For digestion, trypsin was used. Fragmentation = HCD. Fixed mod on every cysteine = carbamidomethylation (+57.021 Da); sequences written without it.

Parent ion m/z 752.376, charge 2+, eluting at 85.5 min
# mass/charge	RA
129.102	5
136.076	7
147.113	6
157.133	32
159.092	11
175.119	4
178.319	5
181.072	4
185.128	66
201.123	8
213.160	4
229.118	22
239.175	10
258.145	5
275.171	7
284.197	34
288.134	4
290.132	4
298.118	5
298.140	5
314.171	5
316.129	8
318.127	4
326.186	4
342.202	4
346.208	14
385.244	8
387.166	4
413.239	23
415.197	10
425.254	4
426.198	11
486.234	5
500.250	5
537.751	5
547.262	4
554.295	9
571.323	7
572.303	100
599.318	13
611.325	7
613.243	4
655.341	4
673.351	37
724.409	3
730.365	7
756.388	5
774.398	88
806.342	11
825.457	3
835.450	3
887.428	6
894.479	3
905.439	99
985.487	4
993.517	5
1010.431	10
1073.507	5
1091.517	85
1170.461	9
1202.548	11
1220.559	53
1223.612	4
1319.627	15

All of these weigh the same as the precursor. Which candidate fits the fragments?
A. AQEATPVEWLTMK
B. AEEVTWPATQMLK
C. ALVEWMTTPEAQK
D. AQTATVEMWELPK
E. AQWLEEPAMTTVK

C.

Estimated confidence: 0.90
Peaks accounted for:
y1-H2O: 129.102
y1: 147.113
a2: 157.133
imm W: 159.092
b2: 185.128
VE-CO internal: 201.123
LV internal: 213.160
VE internal: 229.118
y2-NH3: 258.145
y2: 275.171
b3: 284.197
EW-CO internal: 288.134
WM-CO internal: 290.132
EW-H2O internal: 298.118
PEA internal: 298.140
EW internal: 316.129
WM internal: 318.127
LVE internal: 342.202
y3: 346.208
a4: 385.244
b4: 413.239
VEW internal: 415.197
PEAQ internal: 426.198
y9-NH3(2+): 537.751
y5-H2O: 554.295
a5: 571.323
y5: 572.303
b5: 599.318
y6-H2O: 655.341
y6: 673.351
b6: 730.365
y7-H2O: 756.388
y7: 774.398
y8-H2O: 887.428
y8: 905.439
y9-H2O: 1073.507
y9: 1091.517
y10-H2O: 1202.548
y10: 1220.559
y11: 1319.627